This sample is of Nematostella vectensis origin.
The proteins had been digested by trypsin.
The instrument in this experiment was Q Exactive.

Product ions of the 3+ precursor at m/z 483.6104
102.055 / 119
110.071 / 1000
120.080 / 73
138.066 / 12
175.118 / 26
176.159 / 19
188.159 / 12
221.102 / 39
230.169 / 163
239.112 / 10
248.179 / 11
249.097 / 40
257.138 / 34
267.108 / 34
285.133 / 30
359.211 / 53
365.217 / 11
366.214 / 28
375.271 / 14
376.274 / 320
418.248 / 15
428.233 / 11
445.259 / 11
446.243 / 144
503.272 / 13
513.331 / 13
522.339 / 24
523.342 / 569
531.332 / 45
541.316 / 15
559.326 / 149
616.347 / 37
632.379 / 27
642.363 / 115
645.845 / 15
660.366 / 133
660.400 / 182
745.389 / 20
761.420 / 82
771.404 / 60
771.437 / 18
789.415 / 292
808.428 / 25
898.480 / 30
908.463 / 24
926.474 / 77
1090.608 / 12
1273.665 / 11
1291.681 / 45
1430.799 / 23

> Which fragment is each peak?
102.06 is immonium E, 110.07 is immonium H, 120.08 is immonium F, 230.17 is tag ion, 239.11 is EH-CO internal, 249.10 is EH-H2O internal, 257.14 is HF-CO internal, 267.11 is EH internal, 285.13 is HF internal, 359.21 is b1, 376.27 is y1, 418.25 is a2, 428.23 is b2-H2O, 446.24 is b2, 523.34 is y2, 531.33 is a3, 541.32 is b3-H2O, 559.33 is b3, 642.36 is b4-H2O, 660.40 is y3, 761.42 is a5, 771.40 is b5-H2O, 771.44 is y4-H2O, 789.42 is b5, 898.48 is a6, 908.46 is b6-H2O, 926.47 is b6, 1090.61 is y7

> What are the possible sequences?
#1 (tmt)-ESLTEHFK(tmt), probability 0.99

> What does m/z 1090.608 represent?
Assignment for m/z 1090.608: y7, i.e. the last 7 residues (SLTEHFK), charge 1+.